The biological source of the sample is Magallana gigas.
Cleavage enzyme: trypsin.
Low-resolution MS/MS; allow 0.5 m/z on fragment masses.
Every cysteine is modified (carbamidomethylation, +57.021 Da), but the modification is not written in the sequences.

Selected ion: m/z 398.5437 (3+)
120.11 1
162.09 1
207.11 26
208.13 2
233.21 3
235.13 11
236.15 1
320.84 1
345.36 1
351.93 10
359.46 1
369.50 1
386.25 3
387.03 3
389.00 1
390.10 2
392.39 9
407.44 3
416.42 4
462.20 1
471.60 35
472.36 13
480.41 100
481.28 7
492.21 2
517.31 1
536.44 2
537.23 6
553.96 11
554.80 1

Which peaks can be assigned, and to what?
207.11: a2+
235.13: b2+
351.93: y7++
407.44: y8-H2O++
480.41: y9++
553.96: y10++

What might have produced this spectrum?
SFQEGKGDVVK (firm)

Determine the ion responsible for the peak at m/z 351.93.
At m/z 351.93 the ion is y7++, which denotes the last 7 residues (GKGDVVK), charge 2+.

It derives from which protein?
Tyrosine-protein kinase (A0A8W8LFJ1), residues 187 to 197; it is shared, with other genes numbering 3.